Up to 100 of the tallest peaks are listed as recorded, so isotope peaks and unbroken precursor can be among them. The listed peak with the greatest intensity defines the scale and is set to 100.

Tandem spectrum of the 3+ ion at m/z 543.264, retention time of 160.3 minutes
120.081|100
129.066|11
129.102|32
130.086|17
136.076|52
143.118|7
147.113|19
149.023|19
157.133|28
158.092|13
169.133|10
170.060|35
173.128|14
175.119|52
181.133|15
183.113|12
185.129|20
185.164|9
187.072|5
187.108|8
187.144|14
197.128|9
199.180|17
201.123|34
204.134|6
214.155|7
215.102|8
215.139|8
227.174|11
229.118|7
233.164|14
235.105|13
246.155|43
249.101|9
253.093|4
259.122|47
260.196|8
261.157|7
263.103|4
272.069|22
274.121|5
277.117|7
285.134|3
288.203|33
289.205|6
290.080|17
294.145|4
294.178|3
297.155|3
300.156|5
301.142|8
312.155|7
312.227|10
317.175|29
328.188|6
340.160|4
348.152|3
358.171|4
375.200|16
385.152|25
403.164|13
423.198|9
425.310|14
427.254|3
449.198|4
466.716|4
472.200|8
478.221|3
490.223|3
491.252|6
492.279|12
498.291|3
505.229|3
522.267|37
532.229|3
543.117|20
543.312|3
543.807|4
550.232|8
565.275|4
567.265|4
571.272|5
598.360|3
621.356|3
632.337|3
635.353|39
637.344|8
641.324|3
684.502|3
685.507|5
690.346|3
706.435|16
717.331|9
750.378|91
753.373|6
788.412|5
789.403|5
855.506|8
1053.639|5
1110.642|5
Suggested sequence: EC[+57.0215]LFQTVDLFEAR (confidence 99%)
Mods: carbamidomethylation on C2
Monoisotopic mass: 1626.7712 Da
Intensity explained: 36%
Bond coverage: 9 of 12
Protein match: Calponin (A0A3Q0KL35)
Position in protein: 114-126
Neutral mass: 1626.770 Da
Residues the ladder does not order: E1-C2, Q5-V7
Peaks accounted for: y1 at 175.119; y2 at 246.155; y3 at 375.200; y4 at 522.267; y5 at 635.353; y6 at 750.378; b2 at 290.080; b3 at 403.164; b4 at 550.232; y1-NH3 at 158.092; y3-NH3 at 358.171; b2-H2O at 272.069; b3-H2O at 385.152; int. VDL at 328.188; int. FEA at 348.152; int. DLFE at 505.229; imm. F at 120.081

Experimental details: The sample was taken from Schistosoma mansoni. Sample details: material: male head; time: adult, 45 days after mouse infection; sex: male. The protease used was trypsin.